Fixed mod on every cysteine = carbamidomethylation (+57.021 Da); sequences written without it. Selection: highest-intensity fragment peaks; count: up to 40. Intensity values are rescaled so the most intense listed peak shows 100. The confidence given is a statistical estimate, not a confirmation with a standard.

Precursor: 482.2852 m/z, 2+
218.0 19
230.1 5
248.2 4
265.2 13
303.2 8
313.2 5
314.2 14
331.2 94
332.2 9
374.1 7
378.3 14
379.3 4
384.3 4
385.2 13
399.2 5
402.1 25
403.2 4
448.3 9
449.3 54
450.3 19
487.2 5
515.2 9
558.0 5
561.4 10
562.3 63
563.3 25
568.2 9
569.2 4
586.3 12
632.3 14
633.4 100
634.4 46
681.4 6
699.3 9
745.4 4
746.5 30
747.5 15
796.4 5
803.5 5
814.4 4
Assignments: 265.2 [y2 +NK(+4)]; 378.3 [y3 +L]; 449.3 [y4 +A]; 562.3 [y5 +L]; 633.4 [y6 +A]; 746.5 [y7 +L]; 803.5 [y8 +G]; 218.0 [b2 +CG]; 331.2 [b3 +L]; 402.1 [b4 +A]; 515.2 [b5 +L]; 586.3 [b6 +A]; 699.3 [b7 +L]; 248.2 [y2-NH3]; 313.2 [b3-H2O]; 384.3 [b4-H2O]; 568.2 [b6-H2O]; 681.4 [b7-H2O]; 796.4 [b8-NH3]; 303.2 [a3]; 487.2 [a5]; 379.3 [y3 iso1]; 403.2 [b4 iso1]; 450.3 [y4 iso1]; 563.3 [y5 iso1]; 569.2 [b6-H2O iso1]; 634.4 [y6 iso1]; 747.5 [y7 iso1]
Interpretation: CGLALALNK(+4) - near certain
Mods: a SILAC label on K9
Calculated mass: 962.5521 Da
Error: +3.9 ppm
Share of listed intensity explained: 86%
Cleavages seen: 7 of 8
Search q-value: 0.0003
Protein: Stalled ribosome sensor GCN1 (GCN1, Q92616)
Location: 1235-1243
Order not shown by the fragments: N8-K9

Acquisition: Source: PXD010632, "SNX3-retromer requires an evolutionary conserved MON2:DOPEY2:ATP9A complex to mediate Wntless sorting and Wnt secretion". In terms of species, the sample is from Homo sapiens. Experimental condition: strain: RPE-1; material: cell lysate; extract: GFP nanotrap immunoprecipitation; silac channels: GFP (light), GFP-SNX3 (medium), GFP-SNX12 (heavy). The proteins were cleaved with trypsin. How were the spectra acquired? On LTQ Orbitrap Velos, using CID. Fragment tolerance: 0.5 m/z.